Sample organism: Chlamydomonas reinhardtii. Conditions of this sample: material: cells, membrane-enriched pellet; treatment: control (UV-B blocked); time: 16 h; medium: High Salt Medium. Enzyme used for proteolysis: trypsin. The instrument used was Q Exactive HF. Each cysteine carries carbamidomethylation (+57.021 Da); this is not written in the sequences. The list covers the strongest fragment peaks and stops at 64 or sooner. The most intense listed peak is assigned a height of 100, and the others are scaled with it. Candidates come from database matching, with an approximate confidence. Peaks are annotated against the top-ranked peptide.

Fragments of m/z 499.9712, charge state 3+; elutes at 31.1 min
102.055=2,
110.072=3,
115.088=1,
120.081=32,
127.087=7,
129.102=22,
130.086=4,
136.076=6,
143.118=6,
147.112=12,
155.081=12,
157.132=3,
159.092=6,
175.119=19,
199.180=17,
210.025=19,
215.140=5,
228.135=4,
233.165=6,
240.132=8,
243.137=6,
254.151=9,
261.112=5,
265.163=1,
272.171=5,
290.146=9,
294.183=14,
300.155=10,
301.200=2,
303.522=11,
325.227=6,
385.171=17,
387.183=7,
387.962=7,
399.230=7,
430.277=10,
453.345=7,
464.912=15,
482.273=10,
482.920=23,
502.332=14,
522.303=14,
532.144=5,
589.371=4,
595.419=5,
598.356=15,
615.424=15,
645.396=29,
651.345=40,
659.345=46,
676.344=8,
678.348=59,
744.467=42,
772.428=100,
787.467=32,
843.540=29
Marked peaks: 787.467 y(7), 129.102 y(1)-H2O, 615.424 y(5), 598.356 b(6), 502.332 y(4), 147.112 y(1), 130.086 y(1)-NH3, 102.055 imm. E
Suggested sequence: AKIEGVIDGINKLK
Probability correct: 90%
Molecular formula: C67H120N18O20
Monoisotopic mass: 1496.8926 Da
Error: -0.6 ppm
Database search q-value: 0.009
Protein: Obg-like ATPase 1 (CHLRE_02g104900v5, A8I495)
Location: 157-170
Taxon: Chlamydomonas reinhardtii
Precursor neutral mass: 1496.892 Da
Stretches of unproven order: A1-V6, D8-G9, N11-L13